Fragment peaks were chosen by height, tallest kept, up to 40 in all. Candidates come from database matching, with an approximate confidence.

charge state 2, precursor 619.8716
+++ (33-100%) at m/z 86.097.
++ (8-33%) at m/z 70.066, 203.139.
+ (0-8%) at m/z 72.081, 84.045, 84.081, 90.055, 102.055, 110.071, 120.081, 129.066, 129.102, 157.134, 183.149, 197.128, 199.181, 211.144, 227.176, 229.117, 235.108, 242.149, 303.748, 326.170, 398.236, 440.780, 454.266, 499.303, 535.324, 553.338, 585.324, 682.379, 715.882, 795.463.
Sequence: AGLPLDKVELLA
Est. probability: 90%
Modifications: none | Elemental formula: C57H99N13O17 | Measured neutral mass: 1237.729 Da
Ion assignments: {"90.055": "y1", "203.139": "y2", "499.303": "y9++", "129.066": "b2", "242.149": "b3", "183.149": "int(LP-CO)", "199.181": "int(LL-CO)", "211.144": "int(LP)", "227.176": "int(LL)", "229.117": "int(LD)", "326.170": "int(PLD)", "454.266": "int(PLDK)", "553.338": "int(PLDKV)", "682.379": "int(PLDKVE)", "70.066": "imm. P", "72.081": "imm. V", "84.045": "imm. E-H2O", "84.081": "imm. K-NH3", "86.097": "imm. L/I", "102.055": "imm. E"}

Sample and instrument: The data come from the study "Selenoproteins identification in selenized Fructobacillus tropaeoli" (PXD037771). Taxon: Fructobacillus tropaeoli. Conditions of this sample: strain: CRL 2034; material: cell-free extract; medium: MRSf; time: 24 h growth; extract: size-exclusion chromatography selenium peak fraction, trypsin digest. Proteolytic enzyme: trypsin. Run on Q Exactive HF, fragmented with HCD.